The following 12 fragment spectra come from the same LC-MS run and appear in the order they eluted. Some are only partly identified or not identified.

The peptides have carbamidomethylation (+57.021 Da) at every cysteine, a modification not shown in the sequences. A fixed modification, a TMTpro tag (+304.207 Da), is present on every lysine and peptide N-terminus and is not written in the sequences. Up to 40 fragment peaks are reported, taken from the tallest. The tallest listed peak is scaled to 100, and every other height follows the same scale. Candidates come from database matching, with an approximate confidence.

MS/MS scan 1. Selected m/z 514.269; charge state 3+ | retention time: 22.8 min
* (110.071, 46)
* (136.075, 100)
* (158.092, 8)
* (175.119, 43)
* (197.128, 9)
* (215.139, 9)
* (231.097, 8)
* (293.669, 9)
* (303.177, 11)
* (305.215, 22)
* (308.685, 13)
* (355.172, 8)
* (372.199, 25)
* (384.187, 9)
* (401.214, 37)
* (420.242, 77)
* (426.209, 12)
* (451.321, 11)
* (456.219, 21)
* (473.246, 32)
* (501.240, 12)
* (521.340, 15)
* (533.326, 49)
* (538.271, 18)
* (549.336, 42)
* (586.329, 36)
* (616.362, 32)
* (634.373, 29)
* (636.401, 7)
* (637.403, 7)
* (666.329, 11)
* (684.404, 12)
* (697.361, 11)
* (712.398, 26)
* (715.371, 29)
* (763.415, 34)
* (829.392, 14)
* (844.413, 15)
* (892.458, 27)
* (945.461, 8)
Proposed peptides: {"PFYYQHPER": 0.99}
Species: Homo sapiens
Precursor neutral mass: 1539.785 Da
Ions assigned:
110.071,H immonium
136.075,Y immonium
158.092,y(1)-17
175.119,y(1)
305.215,intact tag
384.187,y(3)-17
401.214,y(3)
521.340,a(2)
538.271,y(4)
549.336,b(2)
666.329,y(5)
684.404,a(3)
712.398,b(3)
829.392,y(6)

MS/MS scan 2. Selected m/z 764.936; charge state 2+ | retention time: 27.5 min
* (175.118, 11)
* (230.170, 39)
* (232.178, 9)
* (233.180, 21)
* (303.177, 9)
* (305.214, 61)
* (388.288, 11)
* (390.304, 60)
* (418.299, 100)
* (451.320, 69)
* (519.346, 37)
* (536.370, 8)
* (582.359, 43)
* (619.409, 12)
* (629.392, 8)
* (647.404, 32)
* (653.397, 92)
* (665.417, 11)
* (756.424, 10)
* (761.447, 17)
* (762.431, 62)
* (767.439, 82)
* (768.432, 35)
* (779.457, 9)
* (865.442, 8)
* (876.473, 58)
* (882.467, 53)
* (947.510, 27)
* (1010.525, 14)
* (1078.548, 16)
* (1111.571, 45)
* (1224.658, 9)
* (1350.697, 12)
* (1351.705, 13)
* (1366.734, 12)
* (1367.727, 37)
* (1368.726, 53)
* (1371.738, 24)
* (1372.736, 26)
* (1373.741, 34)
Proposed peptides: {"ITQN[+0.9840]NAMK": 0.75, "ITQNN[+0.9840]AMK": 0.25}
Species: Homo sapiens
Precursor neutral mass: 1527.857 Da
Ions assigned (top candidate):
305.214,intact tag
390.304,a(1)
418.299,b(1)
451.320,y(1)
519.346,b(2)
582.359,y(2)
619.409,a(3)
629.392,b(3)-18
647.404,b(3)
653.397,y(3)
756.424,prec-17^2
762.431,b(4)
767.439,y(4)
865.442,y(5)-17
876.473,b(5)
882.467,y(5)
947.510,b(6)
1010.525,y(6)
1078.548,b(7)
1111.571,y(7)

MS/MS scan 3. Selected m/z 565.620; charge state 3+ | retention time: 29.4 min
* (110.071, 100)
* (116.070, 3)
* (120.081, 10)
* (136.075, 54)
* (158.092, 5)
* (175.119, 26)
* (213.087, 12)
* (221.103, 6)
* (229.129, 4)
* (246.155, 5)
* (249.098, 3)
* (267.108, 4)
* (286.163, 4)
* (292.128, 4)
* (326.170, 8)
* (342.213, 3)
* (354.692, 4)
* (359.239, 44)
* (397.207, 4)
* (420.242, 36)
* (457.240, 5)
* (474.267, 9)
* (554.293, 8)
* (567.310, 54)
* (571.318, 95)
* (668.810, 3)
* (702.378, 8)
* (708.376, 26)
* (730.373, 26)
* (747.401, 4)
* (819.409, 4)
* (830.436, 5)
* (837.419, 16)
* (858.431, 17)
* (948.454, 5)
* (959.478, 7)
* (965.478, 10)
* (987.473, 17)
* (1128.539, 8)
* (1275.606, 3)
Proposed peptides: {"N[+0.9840]FYQEHPDLAR": 0.99}
Species: Homo sapiens
Precursor neutral mass: 1693.838 Da
Ions assigned:
110.071,H immonium
120.081,F immonium
136.075,Y immonium
158.092,y(1)-17
175.119,y(1)
213.087,int PD
229.129,y(2)-17
246.155,y(2)
249.098,int EH-18
267.108,int EH
286.163,y(5)^2
292.128,int YQ
326.170,int PDL
342.213,y(3)-17
354.692,y(6)^2
359.239,y(3)
397.207,int PDLA
420.242,b(1)
457.240,y(4)-17
474.267,y(4)
554.293,y(5)-17
567.310,b(2)
571.318,y(5)
668.810,b(8)^2
702.378,a(3)
708.376,y(6)
730.373,b(3)
819.409,y(7)-18
830.436,a(4)
837.419,y(7)
858.431,b(4)
948.454,y(8)-17
959.478,a(5)
965.478,y(8)
987.473,b(5)
1128.539,y(9)
1275.606,y(10)

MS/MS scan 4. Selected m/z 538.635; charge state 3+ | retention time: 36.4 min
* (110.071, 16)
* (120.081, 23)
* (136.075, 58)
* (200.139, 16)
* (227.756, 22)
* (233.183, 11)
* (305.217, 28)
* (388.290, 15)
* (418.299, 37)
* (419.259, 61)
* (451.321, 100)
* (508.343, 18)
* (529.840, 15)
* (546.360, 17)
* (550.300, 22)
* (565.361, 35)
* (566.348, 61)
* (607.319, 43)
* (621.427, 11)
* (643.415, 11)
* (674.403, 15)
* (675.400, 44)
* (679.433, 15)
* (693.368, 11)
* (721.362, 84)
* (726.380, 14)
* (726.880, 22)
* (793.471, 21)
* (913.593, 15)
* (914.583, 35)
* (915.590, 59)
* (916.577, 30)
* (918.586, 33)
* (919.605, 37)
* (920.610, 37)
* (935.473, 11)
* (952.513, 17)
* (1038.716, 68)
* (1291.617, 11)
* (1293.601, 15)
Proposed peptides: {"NMGNVNLDK as its M+1 isotope": 0.60, "NMGNVN[+0.9840]LDK": 0.25}
Species: Homo sapiens
Precursor neutral mass: 1612.883 Da (M+1 peak)
Ions assigned (top candidate):
305.217,intact tag
419.259,b(1)
451.321,y(1)
550.300,b(2)
566.348,y(2)
607.319,b(3)
679.433,y(3)
693.368,a(4)
721.362,b(4)
793.471,y(4)

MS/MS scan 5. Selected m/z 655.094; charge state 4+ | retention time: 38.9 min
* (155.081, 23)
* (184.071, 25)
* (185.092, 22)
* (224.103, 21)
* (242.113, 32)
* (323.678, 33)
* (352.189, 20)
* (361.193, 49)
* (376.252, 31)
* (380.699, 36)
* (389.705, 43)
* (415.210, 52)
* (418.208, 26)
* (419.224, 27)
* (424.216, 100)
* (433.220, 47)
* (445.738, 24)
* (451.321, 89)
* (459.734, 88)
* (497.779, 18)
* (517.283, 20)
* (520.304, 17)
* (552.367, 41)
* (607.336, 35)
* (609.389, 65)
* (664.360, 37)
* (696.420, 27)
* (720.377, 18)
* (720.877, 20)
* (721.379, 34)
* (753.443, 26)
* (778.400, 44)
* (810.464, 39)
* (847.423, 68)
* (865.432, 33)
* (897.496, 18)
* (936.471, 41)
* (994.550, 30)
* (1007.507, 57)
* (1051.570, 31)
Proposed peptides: {"ASGSGGGSAALGPSGFGPSGGSGTK as its M+1 isotope": 0.99}
Species: Homo sapiens
Precursor neutral mass: 2616.347 Da (M+1 peak)
Ions assigned:
155.081,int GP
185.092,int PS
224.103,int GPS-18
242.113,int GPS
376.252,b(1)
451.321,y(1)
497.779,y(8)^2
517.283,y(9)-18^2
520.304,b(3)
552.367,y(2)
607.336,b(4)
609.389,y(3)
664.360,b(5)
696.420,y(4)
720.377,y(13)^2
720.877,y(13)^2 13C
721.379,b(6)
753.443,y(5)
778.400,b(7)
810.464,y(6)
847.423,b(8)-18
865.432,b(8)
897.496,y(7)
936.471,b(9)
994.550,y(8)
1007.507,b(10)
1051.570,y(9)

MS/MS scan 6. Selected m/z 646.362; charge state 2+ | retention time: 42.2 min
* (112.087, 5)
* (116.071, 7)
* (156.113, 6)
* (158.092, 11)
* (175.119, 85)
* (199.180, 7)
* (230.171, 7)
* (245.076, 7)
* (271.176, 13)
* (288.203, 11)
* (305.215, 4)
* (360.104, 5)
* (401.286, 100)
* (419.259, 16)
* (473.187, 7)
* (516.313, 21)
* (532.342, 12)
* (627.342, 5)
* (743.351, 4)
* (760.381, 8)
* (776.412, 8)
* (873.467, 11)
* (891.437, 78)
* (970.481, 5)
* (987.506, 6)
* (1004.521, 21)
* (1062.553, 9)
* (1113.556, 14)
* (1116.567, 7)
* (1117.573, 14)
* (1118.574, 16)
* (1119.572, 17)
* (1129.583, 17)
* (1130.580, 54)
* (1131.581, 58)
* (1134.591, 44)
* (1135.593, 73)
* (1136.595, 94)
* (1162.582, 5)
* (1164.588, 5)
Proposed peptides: {"NLDEDLIR": 0.98}
Precursor neutral mass: 1290.709 Da
Ions assigned:
112.087,R-17 immonium
158.092,y(1)-17
175.119,y(1)
245.076,int DE
271.176,y(2)-17
288.203,y(2)
305.215,intact tag
360.104,int DED
401.286,y(3)
419.259,b(1)
473.187,int LDED
516.313,y(4)
532.342,b(2)
627.342,y(5)-18
743.351,y(6)-17
760.381,y(6)
776.412,b(4)
873.467,y(7)
891.437,b(5)
1004.521,b(6)

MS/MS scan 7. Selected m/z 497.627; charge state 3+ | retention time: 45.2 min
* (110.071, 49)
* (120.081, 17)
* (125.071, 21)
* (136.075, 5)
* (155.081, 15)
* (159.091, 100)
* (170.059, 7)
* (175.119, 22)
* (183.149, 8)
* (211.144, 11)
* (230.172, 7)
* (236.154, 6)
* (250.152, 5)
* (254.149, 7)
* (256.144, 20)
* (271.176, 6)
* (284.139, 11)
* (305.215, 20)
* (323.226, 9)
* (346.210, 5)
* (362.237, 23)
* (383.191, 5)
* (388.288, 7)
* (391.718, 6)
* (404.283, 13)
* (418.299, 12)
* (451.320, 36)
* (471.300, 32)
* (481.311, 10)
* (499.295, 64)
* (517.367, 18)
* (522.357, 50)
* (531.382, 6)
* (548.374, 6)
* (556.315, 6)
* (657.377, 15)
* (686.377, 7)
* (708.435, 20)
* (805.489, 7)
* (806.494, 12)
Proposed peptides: {"GHWPWAK as its M+1 isotope": 0.99}
Species: Homo sapiens
Precursor neutral mass: 1489.859 Da (M+1 peak)
Ions assigned:
110.071,H immonium
159.091,W immonium
250.152,b(2)^2
256.144,int WP-28
284.139,int WP
305.215,intact tag
346.210,y(3)-17^2
362.237,b(1)
391.718,b(4)^2
451.320,y(1)
471.300,a(2)
499.295,b(2)
522.357,y(2)
657.377,a(3)
708.435,y(3)
805.489,y(4)
806.494,y(4) 13C

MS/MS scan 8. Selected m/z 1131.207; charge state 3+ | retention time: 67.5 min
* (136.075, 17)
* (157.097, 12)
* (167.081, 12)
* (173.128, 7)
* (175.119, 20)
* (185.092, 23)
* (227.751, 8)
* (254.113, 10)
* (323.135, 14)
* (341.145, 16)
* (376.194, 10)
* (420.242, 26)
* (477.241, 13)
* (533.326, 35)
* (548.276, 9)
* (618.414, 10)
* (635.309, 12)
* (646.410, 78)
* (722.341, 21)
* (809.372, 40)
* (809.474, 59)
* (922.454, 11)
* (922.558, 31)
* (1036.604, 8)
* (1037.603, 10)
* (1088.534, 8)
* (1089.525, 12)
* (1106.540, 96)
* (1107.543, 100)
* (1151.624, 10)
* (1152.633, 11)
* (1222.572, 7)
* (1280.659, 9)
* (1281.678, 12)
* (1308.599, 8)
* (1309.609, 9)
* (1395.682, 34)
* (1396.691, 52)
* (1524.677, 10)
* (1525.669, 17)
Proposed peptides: {"DLIYINDEDPSSSIESSDPSLSSSATSNR as its M+1 isotope": 0.99}
Species: Homo sapiens
Precursor neutral mass: 3390.599 Da (M+1 peak)
Ions assigned:
136.075,Y immonium
157.097,int PS-28
167.081,int PS-18
175.119,y(1)
185.092,int PS
376.194,y(3)
420.242,b(1)
477.241,y(4)
533.326,b(2)
548.276,y(5)
618.414,a(3)
635.309,y(6)
646.410,b(3)
722.341,y(7)
809.372,y(8)
809.474,b(4)
922.454,y(9)
922.558,b(5)
1036.604,b(6)
1037.603,b(6) 13C
1088.534,y(11)-18
1089.525,y(11)-17
1106.540,y(11)
1107.543,y(11) 13C
1151.624,b(7)
1152.633,b(7) 13C
1280.659,b(8)
1308.599,y(13)
1309.609,y(13) 13C
1395.682,b(9)
1396.691,b(9) 13C
1524.677,y(15)
1525.669,y(15) 13C

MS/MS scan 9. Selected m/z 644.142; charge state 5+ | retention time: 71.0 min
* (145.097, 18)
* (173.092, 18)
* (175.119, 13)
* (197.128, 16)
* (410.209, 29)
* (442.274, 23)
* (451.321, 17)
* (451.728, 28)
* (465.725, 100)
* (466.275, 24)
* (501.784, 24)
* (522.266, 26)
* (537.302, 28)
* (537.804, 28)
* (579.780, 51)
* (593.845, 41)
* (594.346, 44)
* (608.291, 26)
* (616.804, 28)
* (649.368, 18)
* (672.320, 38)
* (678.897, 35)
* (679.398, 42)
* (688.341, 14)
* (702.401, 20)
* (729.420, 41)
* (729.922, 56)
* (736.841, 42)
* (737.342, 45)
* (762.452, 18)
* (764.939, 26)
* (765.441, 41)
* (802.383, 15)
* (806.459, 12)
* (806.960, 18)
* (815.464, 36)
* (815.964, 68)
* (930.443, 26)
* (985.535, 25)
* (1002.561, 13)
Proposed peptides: {"HMDGGQIDGQEITATAVLAPWPRPPPR as its M+2 isotope": 0.99}
Species: Homo sapiens
Precursor neutral mass: 3215.674 Da (M+2 peak)
Ions assigned:
145.097,int TA-28
173.092,int TA
175.119,y(1)
442.274,b(1)
465.725,b(6)^2
466.275,y(4)
501.784,y(8)^2
522.266,b(7)^2
537.302,y(9)^2
537.804,y(9)^2 13C
579.780,b(8)^2
593.845,y(10)^2
594.346,y(10)^2 13C
608.291,b(9)^2
672.320,b(10)^2
678.897,y(12)^2
679.398,y(12)^2 13C
688.341,b(3)
702.401,y(6)-17
729.420,y(13)^2
729.922,y(13)^2 13C
736.841,b(11)^2
737.342,b(11)^2 13C
764.939,y(14)^2
765.441,y(14)^2 13C
802.383,b(5)
806.459,y(15)-18^2
806.960,y(15)-18^2 13C
815.464,y(15)^2
815.964,y(15)^2 13C
930.443,b(6)
985.535,y(8)-17
1002.561,y(8)

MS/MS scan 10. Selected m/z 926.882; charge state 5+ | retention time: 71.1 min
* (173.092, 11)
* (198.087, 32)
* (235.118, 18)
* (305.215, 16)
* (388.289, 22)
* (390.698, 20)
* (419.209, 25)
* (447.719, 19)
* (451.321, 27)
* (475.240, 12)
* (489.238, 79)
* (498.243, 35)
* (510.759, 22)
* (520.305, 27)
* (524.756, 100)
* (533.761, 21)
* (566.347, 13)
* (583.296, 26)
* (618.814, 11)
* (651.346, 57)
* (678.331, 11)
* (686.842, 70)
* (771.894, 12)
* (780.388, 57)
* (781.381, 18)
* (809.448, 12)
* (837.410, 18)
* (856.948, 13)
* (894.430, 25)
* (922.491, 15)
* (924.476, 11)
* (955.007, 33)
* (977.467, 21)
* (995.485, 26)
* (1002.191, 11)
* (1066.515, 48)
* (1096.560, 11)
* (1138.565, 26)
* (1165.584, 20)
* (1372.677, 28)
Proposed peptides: {"TGGMEGGTAVATSSLTADNDFKPVGIGLPHSENNQDK as its M+2 isotope": 0.85}
Species: Homo sapiens
Precursor neutral mass: 4629.374 Da (M+2 peak)
Ions assigned:
173.092,int TA
235.118,int PH
305.215,intact tag
451.321,y(1)
520.305,b(3)
566.347,y(2)
651.346,b(4)
678.331,y(9)-17^2
686.842,y(9)^2
771.894,y(11)^2
780.388,b(5)
809.448,int NDFK
837.410,b(6)
856.948,y(13)^2
894.430,b(7)
922.491,y(5)
955.007,y(15)^2
977.467,b(8)-18
995.485,b(8)
1002.191,y(22)^3
1066.515,b(9)
1138.565,y(7)
1165.584,b(10)
1372.677,y(9)

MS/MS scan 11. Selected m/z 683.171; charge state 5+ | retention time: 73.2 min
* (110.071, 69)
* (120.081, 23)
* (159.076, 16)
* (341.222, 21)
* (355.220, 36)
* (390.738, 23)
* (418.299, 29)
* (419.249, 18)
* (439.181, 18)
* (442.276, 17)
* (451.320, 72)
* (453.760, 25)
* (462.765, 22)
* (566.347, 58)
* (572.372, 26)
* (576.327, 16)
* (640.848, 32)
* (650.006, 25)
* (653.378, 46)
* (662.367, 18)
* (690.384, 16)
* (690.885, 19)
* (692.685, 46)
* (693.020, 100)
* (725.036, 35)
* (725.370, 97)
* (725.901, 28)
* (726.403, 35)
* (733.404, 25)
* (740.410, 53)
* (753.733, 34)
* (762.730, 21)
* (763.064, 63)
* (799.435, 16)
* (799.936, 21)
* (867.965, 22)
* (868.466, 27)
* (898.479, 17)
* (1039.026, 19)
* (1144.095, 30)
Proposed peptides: {"LPGHAGSINEVAFHPDEPIIISASSDK as its M+2 isotope": 0.99}
Species: Homo sapiens
Precursor neutral mass: 3410.819 Da (M+2 peak)
Ions assigned:
110.071,H immonium
120.081,F immonium
159.076,int SA
355.220,b(4)^2
390.738,b(5)^2
418.299,b(1)
419.249,b(6)^2
439.181,int PDEP
451.320,y(1)
453.760,b(7)-18^2
462.765,b(7)^2
566.347,y(2)
572.372,b(3)
576.327,b(9)^2
640.848,b(10)^2
653.378,y(3)
690.384,b(11)^2
690.885,b(11)^2 13C
692.685,b(17)^3
693.020,b(17)^3 13C
725.036,b(18)^3
725.370,b(18)^3 13C
725.901,b(12)^2
726.403,b(12)^2 13C
740.410,y(4)
753.733,y(18)^3
762.730,b(19)^3
763.064,b(19)^3 13C
799.435,b(13)^2
799.936,b(13)^2 13C
867.965,b(14)^2
868.466,b(14)^2 13C
898.479,y(6)

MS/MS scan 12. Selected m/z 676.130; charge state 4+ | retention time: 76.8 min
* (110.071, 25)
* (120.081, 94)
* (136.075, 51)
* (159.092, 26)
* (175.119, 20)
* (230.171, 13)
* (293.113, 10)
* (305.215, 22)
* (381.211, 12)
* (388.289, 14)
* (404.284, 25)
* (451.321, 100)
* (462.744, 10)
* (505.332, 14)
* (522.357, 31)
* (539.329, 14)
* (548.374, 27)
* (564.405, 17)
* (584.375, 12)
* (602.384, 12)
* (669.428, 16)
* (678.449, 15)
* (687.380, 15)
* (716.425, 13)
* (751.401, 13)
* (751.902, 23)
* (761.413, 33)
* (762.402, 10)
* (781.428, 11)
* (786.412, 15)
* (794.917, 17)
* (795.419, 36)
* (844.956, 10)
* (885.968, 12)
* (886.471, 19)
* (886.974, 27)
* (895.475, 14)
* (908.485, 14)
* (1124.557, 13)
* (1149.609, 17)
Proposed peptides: {"LERPFQPAEESVTLEFAK as its M+2 isotope": 0.80, "LERPFQ[+0.9840]PAEESVTLEFAK as its M+1 isotope": 0.10}
Species: Homo sapiens
Precursor neutral mass: 2700.491 Da (M+2 peak)
Ions assigned (top candidate):
120.081,F immonium
305.215,intact tag
451.321,y(1)
505.332,y(2)-17
522.357,y(2)
669.428,y(3)
751.401,b(10)^2
751.902,b(10)^2 13C
761.413,y(17)^3
786.412,b(11)-17^2
794.917,b(11)^2
795.419,b(11)^2 13C
885.968,b(13)-18^2
886.471,b(13)-17^2
886.974,b(13)-17^2 13C

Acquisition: Organism of origin: Homo sapiens. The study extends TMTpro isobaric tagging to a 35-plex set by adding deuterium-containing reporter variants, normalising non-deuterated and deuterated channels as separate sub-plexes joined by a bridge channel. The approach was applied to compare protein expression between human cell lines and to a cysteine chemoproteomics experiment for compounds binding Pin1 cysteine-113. Sample details: material: cells. Digestion protease: trypsin. Spectra were acquired by HCD fragmentation.